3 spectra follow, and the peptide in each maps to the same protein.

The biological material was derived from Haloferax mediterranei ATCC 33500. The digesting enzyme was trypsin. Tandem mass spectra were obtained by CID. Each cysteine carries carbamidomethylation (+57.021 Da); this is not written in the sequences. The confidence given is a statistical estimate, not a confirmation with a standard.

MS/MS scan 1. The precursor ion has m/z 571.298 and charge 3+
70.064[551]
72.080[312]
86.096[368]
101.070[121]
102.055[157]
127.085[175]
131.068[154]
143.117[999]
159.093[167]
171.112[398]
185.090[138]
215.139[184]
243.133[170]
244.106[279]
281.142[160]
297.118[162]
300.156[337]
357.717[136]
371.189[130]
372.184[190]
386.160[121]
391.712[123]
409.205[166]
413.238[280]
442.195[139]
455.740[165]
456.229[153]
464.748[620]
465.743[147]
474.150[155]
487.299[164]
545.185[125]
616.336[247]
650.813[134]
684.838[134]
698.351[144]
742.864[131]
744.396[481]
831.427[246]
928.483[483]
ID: AVELAGGWPSQEQIAR
Confidence: 0.99
Competing matches: none close
Ions assigned: 70.06: immonium P, 72.08: immonium V, 86.10: immonium L/I, 101.07: immonium Q, 102.06: immonium E, 143.12: a2, 159.09: immonium W, 171.11: b2, 185.09: internal PS, 215.14: internal EL-CO, 243.13: internal EL, 244.11: internal GW, 300.16: b3, 371.19: internal EQI, 413.24: b4, 442.20: internal PSQE, 455.74: y8-H2O^2+, 456.23: y8-NH3^2+, 464.75: y8^2+, 487.30: y4, 616.34: y5, 698.35: y13-NH3^2+, 744.40: y6, 831.43: y7, 928.48: y8

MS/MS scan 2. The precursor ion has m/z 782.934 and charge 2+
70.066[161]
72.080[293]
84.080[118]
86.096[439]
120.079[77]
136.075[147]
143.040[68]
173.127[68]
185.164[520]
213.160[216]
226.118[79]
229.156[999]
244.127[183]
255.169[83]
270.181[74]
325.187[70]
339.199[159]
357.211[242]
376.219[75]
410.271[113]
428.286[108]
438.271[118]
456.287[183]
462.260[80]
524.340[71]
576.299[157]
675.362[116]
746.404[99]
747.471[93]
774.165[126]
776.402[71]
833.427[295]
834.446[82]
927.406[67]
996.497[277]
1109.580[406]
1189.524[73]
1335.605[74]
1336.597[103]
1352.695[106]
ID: LVGSVLYSAVNDLSK
Confidence: 0.99
Competing matches: none close
Ions assigned: 72.08: immonium V, 84.08: immonium K-NH3, 86.10: immonium L/I, 136.08: immonium Y, 185.16: a2, 213.16: b2, 226.12: internal VGS-H2O, 244.13: internal VGS, 270.18: b3, 339.20: b4-H2O, 357.21: b4, 428.29: a5, 438.27: b5-H2O, 456.29: b5, 462.26: y4, 576.30: y5, 675.36: y6, 746.40: y7, 833.43: y8, 996.50: y9, 1109.58: y10, 1352.70: y13

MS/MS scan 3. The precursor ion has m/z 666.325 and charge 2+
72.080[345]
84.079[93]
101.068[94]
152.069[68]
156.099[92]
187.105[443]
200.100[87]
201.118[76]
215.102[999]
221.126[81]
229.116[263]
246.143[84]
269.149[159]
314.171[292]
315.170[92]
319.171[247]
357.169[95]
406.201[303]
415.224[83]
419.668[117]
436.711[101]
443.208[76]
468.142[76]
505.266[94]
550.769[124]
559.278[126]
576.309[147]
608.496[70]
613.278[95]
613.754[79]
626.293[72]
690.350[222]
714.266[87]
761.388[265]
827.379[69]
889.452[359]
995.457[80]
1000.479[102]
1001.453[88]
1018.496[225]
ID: DVVEQANAVSGSR
Confidence: 0.90
Competing matches: none close
Ions assigned: 72.08: immonium V, 187.11: a2, 215.10: b2, 229.12: internal VE, 314.17: b3, 319.17: y3, 406.20: y4, 436.71: y9-NH3^2+, 443.21: b4, 505.27: y5, 550.77: y11-NH3^2+, 559.28: y11^2+, 576.31: y6, 690.35: y7, 761.39: y8, 827.38: b8, 889.45: y9, 1000.48: y10-H2O, 1001.45: y10-NH3, 1018.50: y10

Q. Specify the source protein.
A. ABC transporter substrate-binding protein (livK, I3R5L9).

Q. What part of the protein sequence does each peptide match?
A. LVGSVLYSAVNDLSK (265-279), DVVEQANAVSGSR (280-292), AVELAGGWPSQEQIAR (343-358).

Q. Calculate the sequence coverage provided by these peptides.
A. covered=44; length=426 residues; coverage=10%